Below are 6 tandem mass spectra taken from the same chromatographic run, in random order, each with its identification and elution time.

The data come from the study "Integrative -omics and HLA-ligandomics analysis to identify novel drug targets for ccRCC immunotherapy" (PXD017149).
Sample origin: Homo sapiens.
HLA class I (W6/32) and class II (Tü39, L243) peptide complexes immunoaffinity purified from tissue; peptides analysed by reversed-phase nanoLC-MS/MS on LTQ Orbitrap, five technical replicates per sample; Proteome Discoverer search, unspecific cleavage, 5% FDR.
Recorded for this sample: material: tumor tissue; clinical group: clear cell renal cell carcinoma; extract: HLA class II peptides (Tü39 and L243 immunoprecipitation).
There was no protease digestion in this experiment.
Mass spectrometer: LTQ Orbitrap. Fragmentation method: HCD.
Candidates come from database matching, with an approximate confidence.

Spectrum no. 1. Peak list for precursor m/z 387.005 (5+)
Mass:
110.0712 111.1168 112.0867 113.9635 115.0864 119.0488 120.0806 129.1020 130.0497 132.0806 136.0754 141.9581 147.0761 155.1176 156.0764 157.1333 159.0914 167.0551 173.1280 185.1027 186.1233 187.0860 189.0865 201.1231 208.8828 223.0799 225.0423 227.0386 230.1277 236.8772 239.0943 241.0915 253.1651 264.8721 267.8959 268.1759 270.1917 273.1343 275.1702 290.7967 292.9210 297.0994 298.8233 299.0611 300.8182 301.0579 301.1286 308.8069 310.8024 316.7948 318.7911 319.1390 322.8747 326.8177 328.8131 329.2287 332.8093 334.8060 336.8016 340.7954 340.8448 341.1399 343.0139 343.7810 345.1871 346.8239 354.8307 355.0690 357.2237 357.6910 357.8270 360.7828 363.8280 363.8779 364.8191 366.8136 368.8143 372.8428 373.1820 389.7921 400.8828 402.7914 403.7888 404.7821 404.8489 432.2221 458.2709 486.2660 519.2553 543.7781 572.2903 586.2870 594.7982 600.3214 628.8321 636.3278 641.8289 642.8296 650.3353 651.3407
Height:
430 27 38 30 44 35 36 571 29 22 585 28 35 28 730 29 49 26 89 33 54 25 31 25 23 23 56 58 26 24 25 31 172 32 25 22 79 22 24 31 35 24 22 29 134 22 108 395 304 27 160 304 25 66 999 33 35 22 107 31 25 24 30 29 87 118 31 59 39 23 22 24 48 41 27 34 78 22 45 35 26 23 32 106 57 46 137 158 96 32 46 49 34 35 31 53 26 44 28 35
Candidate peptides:
#1 IRSEYKRMYGKSLYH, 0.99
Ion assignments: 156.0764 -> y1 | 136.0754 -> Y immonium | 110.0712 -> H immonium | 319.1390 -> y2 | 253.1651 -> b2-NH3 | 486.2660 -> b4 | 458.2709 -> a4 | 301.1286 -> y2-H2O | 519.2553 -> y4 | 270.1917 -> b2 | 432.2221 -> y3 | 373.1820 -> int(RSE) | 642.8296 -> b10²⁺ | 357.2237 -> b3 | 112.0867 -> R-NH3 immonium | 329.2287 -> a3
RT: 25.3 min

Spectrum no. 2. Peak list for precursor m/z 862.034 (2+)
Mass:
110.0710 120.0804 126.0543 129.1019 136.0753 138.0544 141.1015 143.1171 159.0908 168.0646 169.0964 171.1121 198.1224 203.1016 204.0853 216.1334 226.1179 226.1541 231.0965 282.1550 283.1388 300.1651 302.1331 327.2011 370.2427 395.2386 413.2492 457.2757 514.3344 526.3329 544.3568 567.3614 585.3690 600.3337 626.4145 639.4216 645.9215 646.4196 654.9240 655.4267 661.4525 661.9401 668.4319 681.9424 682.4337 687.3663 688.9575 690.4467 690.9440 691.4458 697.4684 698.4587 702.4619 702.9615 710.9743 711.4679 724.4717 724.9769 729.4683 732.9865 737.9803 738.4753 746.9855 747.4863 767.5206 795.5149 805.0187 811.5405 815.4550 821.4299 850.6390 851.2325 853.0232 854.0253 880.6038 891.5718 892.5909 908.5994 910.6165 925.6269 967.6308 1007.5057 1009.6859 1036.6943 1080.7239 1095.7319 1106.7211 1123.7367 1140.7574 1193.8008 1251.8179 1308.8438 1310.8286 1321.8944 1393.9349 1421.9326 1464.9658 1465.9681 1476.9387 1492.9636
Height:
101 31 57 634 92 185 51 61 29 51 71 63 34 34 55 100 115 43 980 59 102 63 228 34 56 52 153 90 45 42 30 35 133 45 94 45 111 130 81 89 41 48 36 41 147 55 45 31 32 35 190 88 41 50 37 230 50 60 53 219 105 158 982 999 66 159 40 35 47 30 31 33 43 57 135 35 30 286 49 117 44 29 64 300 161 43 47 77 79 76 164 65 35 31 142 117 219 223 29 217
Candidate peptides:
#1 GNKILRILKSKGLAPD, 0.99
Ion assignments: 747.4863 -> b14²⁺ M+1 | 746.9855 -> b14²⁺ | 231.0965 -> y2 | 1036.6943 -> b9 | 908.5994 -> b8 | 711.4679 -> b13²⁺ | 302.1331 -> y3 | 1465.9681 -> a14 M+1 | 1464.9658 -> a14 | 1492.9636 -> b14 | 1251.8179 -> b11 | 795.5149 -> b7 | 738.4753 -> b14-NH3²⁺ | 413.2492 -> b4 | 682.4337 -> b6 | 1393.9349 -> a13 | 880.6038 -> a8 | 646.4196 -> b12-H2O²⁺ M+1 | 1421.9326 -> b13 | 645.9215 -> b12-H2O²⁺ | 737.9803 -> b14-H2O²⁺ | 283.1388 -> b3-NH3 | 216.1334 -> int(KS) | 626.4145 -> b11²⁺ | 655.4267 -> b12²⁺ M+1 | 654.9240 -> b12²⁺ | 1123.7367 -> b10 | 169.0964 -> int(AP) | 767.5206 -> a7 | 1308.8438 -> b12 | 300.1651 -> b3 | 171.1121 -> int(GL) | 143.1171 -> int(GL-CO) | 282.1550 -> b3-H2O | 370.2427 -> int(KGLA) | 687.3663 -> y7 | 395.2386 -> b4-H2O | 141.1015 -> int(AP-CO) | 702.9615 -> b13-H2O²⁺ M+1 | 815.4550 -> y8 | 600.3337 -> y6 | 853.0232 -> prec-H2O²⁺ | 1095.7319 -> a10 | 526.3329 -> b5 | 702.4619 -> b13-H2O²⁺ | 891.5718 -> b8-NH3 | 198.1224 -> int(KS-H2O)
RT: 43.2 min

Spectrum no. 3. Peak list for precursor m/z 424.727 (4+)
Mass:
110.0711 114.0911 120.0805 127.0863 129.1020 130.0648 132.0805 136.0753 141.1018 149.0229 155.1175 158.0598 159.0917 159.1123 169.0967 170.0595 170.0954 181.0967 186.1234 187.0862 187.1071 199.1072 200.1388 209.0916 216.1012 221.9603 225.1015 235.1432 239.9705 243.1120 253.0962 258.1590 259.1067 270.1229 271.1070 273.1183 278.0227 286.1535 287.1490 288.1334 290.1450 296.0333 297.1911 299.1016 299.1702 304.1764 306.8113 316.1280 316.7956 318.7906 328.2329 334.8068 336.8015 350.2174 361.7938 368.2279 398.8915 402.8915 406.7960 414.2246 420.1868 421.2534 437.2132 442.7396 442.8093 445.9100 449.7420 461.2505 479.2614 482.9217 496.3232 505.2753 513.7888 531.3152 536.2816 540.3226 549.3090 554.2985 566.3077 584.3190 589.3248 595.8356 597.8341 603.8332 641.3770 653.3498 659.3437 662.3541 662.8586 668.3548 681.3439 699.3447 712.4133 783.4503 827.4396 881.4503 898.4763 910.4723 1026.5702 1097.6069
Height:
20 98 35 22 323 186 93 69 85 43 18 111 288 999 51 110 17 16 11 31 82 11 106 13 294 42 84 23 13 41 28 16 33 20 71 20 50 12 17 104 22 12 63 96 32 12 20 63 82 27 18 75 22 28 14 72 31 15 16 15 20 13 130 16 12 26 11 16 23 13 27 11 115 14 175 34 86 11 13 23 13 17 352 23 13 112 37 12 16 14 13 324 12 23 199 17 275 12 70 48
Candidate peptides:
#1 SVWEPAKAKYVFRD, 0.99
Ion assignments: 159.1123 -> a2 | 597.8341 -> y10²⁺ | 699.3447 -> y5 | 159.0917 -> W immonium | 898.4763 -> y7 | 827.4396 -> y6 | 536.2816 -> y4 | 437.2132 -> y3 | 513.7888 -> y8²⁺ | 653.3498 -> y11-H2O²⁺ | 200.1388 -> int(AK) | 288.1334 -> int(WE-CO) | 549.3090 -> y9²⁺ | 187.1071 -> b2 | 368.2279 -> int(PAKA) | 1026.5702 -> y8 | 136.0753 -> Y immonium | 316.1280 -> int(WE) | 297.1911 -> int(PAK) | 169.0967 -> b2-H2O | 1097.6069 -> y9 | 120.0805 -> F immonium | 398.8915 -> y10³⁺ | 496.3232 -> int(PAKAK) | 290.1450 -> y2 | 420.1868 -> y3-NH3 | 273.1183 -> y2-NH3 | 328.2329 -> int(KAK) | 881.4503 -> y7-NH3 | 258.1590 -> int(VW-CO) | 662.8586 -> y11²⁺ M+1 | 414.2246 -> y6²⁺ | 566.3077 -> int(YVFR) | 589.3248 -> y10-NH3²⁺ | 286.1535 -> int(VW) | 662.3541 -> y11²⁺ | 304.1764 -> int(FR) | 505.2753 -> y8-NH3²⁺ | 449.7420 -> y7²⁺
RT: 44.7 min

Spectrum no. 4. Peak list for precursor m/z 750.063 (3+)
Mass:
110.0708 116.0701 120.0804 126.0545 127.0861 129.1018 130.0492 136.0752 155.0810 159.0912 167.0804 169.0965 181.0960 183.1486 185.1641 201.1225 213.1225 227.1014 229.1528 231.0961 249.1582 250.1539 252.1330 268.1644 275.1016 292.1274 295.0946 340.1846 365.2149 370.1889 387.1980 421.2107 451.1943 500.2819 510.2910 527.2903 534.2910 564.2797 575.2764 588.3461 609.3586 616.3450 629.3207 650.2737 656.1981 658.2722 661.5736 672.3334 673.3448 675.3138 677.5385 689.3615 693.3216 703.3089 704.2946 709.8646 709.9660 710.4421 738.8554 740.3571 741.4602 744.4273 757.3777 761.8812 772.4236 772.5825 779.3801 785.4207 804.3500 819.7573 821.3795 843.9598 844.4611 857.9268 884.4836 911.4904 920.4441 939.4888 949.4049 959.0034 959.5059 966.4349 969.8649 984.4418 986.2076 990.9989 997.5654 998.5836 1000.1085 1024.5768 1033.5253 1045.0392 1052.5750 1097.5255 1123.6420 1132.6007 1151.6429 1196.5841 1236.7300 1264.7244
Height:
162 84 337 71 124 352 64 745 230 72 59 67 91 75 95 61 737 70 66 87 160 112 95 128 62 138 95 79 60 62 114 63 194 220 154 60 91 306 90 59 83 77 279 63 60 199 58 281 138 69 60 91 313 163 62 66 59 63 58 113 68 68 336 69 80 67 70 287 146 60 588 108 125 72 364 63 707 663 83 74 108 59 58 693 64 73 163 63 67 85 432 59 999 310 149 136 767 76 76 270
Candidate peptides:
#1 GPLPPGPPPEIVIYQELRM[+15.9949]E, 0.99
Ion assignments: 1052.5750 -> b11 | 1151.6429 -> b12 | 136.0752 -> Y immonium | 920.4441 -> y7-CH4SO | 984.4418 -> y7 | 939.4888 -> b10 | 821.3795 -> y6 | 1033.5253 -> y8-CH4SO | 757.3777 -> y6-CH4SO | 693.3216 -> y5 | 1097.5255 -> y8 | 564.2797 -> y4 | 629.3207 -> y5-CH4SO | 1264.7244 -> b13 | 155.0810 -> b2 | 500.2819 -> y4-CH4SO | 451.1943 -> y3 | 1123.6420 -> a12 | 804.3500 -> y6-NH3 | 292.1274 -> int(YQ) | 1132.6007 -> y9-CH4SO | 268.1644 -> b3 | 127.0861 -> a2 | 387.1980 -> y3-CH4SO | 250.1539 -> b3-H2O | 959.5059 -> y17-CH4SO²⁺ M+1 | 295.0946 -> y2 | 252.1330 -> int(PPG) | 534.2910 -> int(PPPEI) | 575.2764 -> int(PGPPPE) | 231.0961 -> y2-CH4SO | 1024.5768 -> a11 | 340.1846 -> int(PEI) | 616.3450 -> b7 | 1236.7300 -> a13 | 1196.5841 -> y9 | 959.0034 -> y17-CH4SO²⁺ | 990.9989 -> y17²⁺ | 227.1014 -> int(PE) | 675.3138 -> y5-H2O | 130.0492 -> y1-H2O | 911.4904 -> a10 | 365.2149 -> b4 | 527.2903 -> int(QELR) | 588.3461 -> a7 | 966.4349 -> y7-H2O
RT: 80.3 min

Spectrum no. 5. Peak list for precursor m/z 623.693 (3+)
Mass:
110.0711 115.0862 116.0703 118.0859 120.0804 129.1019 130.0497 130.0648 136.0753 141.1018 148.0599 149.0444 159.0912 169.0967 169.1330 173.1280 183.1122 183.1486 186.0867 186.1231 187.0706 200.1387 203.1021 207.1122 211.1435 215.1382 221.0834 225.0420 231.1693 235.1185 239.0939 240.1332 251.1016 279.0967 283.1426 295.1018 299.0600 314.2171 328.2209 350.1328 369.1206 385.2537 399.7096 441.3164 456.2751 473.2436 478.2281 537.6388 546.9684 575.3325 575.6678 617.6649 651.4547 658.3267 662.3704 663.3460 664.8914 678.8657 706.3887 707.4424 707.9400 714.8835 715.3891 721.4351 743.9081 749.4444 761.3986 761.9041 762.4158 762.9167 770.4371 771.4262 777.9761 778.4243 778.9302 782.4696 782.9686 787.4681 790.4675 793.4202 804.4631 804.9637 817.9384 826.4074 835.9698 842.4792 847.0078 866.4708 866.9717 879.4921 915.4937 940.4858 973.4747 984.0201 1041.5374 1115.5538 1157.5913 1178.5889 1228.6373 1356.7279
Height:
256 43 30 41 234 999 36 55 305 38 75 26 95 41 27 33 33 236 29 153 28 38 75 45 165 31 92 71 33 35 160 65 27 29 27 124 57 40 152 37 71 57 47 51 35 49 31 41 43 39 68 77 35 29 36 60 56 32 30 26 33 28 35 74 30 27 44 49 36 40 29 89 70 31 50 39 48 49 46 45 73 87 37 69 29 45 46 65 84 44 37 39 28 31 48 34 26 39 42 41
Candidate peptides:
#1 GKKAYDYFQAKKIPIV, 0.99
Ion assignments: 136.0753 -> Y immonium | 120.0804 -> F immonium | 186.1231 -> b2 | 328.2209 -> y3 | 771.4262 -> b13²⁺ | 826.4074 -> b7 | 663.3460 -> b6 | 385.2537 -> b4 | 441.3164 -> int(AKKI) | 778.9302 -> y13²⁺ M+1 | 842.4792 -> y14²⁺ | 118.0859 -> y1 | 169.0967 -> b2-NH3 | 314.2171 -> b3 | 762.9167 -> b13-NH3²⁺ | 350.1328 -> int(AYD) | 762.4158 -> b13-H2O²⁺ | 715.3891 -> b12²⁺ M+1 | 231.1693 -> y2 | 478.2281 -> int(KAYD) | 778.4243 -> y13²⁺ | 714.8835 -> b12²⁺ | 973.4747 -> b8
RT: 45.9 min

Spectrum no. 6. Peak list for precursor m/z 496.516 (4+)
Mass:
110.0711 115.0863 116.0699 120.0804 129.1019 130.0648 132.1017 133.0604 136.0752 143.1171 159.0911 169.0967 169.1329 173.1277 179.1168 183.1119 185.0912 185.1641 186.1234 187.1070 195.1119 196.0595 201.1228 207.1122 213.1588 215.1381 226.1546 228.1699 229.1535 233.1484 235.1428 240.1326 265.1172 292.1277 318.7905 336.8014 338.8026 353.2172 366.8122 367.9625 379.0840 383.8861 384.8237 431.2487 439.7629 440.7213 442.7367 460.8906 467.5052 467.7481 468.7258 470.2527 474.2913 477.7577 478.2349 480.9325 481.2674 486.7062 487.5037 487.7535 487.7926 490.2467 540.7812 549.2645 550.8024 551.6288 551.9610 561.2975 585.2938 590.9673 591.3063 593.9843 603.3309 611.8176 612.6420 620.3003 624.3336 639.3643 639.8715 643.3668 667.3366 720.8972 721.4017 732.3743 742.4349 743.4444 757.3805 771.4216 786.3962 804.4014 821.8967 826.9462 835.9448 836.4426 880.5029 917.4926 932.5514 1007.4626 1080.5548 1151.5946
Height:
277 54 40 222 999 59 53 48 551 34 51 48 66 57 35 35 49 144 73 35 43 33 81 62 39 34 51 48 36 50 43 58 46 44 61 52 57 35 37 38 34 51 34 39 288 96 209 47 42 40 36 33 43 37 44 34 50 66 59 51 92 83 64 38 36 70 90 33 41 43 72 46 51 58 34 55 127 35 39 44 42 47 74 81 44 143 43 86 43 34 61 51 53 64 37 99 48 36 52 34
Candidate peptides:
#1 IVKEYQAAYGKELKDDL, 0.99
Ion assignments: 136.0752 -> Y immonium | 185.1641 -> a2 | 917.4926 -> y8 | 490.2467 -> y4 | 732.3743 -> y6 | 591.3063 -> y15³⁺ M+1 | 540.7812 -> y9²⁺ | 821.8967 -> y14²⁺ | 611.8176 -> y11²⁺ | 132.1017 -> y1 | 1080.5548 -> y9 | 603.3309 -> y5 | 757.3805 -> y13²⁺ | 590.9673 -> y15³⁺ | 667.3366 -> y12-NH3²⁺ | 213.1588 -> b2 | 1151.5946 -> y10
RT: 44.0 min